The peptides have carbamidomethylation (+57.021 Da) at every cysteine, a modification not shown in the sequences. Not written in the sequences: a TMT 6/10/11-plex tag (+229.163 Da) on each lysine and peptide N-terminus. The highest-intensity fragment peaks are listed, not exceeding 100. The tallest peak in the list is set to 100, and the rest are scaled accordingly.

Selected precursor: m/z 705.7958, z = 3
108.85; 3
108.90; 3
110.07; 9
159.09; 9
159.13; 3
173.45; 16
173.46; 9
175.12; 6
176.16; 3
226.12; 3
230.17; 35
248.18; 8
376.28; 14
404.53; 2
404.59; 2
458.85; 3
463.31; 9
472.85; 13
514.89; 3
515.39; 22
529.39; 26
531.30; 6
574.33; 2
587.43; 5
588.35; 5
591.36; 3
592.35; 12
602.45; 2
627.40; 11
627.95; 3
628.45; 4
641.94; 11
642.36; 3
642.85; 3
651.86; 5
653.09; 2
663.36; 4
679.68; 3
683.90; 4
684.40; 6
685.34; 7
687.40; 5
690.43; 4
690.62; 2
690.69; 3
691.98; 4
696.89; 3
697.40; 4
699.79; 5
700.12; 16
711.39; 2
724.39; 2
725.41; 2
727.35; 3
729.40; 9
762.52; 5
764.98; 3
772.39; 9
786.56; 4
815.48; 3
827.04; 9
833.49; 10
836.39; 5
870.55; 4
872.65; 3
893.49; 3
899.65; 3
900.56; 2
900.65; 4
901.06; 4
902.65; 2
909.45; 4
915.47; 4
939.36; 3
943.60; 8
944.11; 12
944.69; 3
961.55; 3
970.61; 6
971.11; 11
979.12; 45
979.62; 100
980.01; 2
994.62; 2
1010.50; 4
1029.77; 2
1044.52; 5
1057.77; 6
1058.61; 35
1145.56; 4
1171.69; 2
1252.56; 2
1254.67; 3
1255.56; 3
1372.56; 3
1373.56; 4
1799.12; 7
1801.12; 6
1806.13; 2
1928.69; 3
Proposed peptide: KKIPQQLESK - 99%
Modified residues: only the fixed ones
Theoretical neutral mass: 2114.3599 Da
Precursor mass error: +2.7 ppm
Backbone bonds with an ion: 8 of 9
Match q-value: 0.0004
Order taken from the database: Q6-L7
Peaks accounted for: 376.28: y(1) | 463.31: y(2) | 592.35: y(3) | 833.49: y(5) | 961.55: y(6) | 1058.61: y(7) | 1171.69: y(8) | 764.98: y(9)++ | 587.43: b(1) | 944.69: b(2) | 472.85: b(2)++ | 1057.77: b(3) | 529.39: b(3)++ | 641.94: b(5)++ | 762.52: b(7)++ | 827.04: b(8)++ | 870.55: b(9)++ | 815.48: y(5)-H2O | 1029.77: a(3) | 699.79: prec-H2O+++ | 700.12: prec-NH3+++ | 230.17: intact tag
Likely co-fragmented peptide: TEAPTWETHGNLM(ox)TER (3+, m/z 706.68): 175.12: y(1) | 531.30: b(3) | 729.40: b(5) | 836.39: y(7) | 1044.52: b(7) | 1145.56: b(8)

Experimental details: This sample is of Homo sapiens origin. The study asks why semen from a short ejaculatory abstinence gives better sperm quality and IVF outcomes. Normal men gave a semen sample after 3–7 days of abstinence and a second one after 1–3 hours, and sperm proteomes and protein lysine modifications were compared between the two abstinence periods. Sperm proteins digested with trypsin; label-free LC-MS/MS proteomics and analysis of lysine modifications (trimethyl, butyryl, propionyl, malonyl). Conditions of this sample: material: sperm from semen; clinical group: normal. The protease used was trypsin. Spectra were acquired by HCD fragmentation; the instrument was Orbitrap Fusion.